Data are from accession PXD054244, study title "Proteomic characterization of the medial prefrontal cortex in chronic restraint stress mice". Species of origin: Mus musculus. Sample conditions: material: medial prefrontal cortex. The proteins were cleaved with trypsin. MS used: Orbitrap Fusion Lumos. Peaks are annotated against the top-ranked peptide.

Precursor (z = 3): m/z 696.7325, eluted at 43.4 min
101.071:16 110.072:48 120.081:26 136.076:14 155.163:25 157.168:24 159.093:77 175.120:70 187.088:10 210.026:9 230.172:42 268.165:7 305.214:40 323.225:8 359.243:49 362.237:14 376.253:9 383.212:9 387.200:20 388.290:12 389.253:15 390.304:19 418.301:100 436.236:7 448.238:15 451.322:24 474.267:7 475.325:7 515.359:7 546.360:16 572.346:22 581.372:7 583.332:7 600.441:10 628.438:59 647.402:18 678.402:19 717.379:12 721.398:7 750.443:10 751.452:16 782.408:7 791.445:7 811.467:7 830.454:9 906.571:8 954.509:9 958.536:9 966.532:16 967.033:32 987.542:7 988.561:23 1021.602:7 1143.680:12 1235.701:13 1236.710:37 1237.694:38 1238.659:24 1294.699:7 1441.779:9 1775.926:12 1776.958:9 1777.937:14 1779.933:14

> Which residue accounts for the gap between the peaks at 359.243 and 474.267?
Taking the difference yields 115.024, in agreement with aspartate (D), residue mass 115.027.

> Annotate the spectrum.
120.08,imm. F
175.12,y1
305.21,cleaved tag
359.24,y3
362.24,b1
474.27,y4
475.33,b2
546.36,b3
647.40,b4
721.40,y9(2+)
906.57,y5
954.51,b6
1021.60,y6
1294.70,y8
1441.78,y9

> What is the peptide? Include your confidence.
[TMTpro]-GLATFC[Carbamidomethyl]LDK[TMTpro]DALR
Match confidence: 99%
Other candidates: none in contention

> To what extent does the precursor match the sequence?
Error +3.0 ppm vs. calculated m/z 696.7304.

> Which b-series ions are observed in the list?
b1, b2, b3, b4 and b6.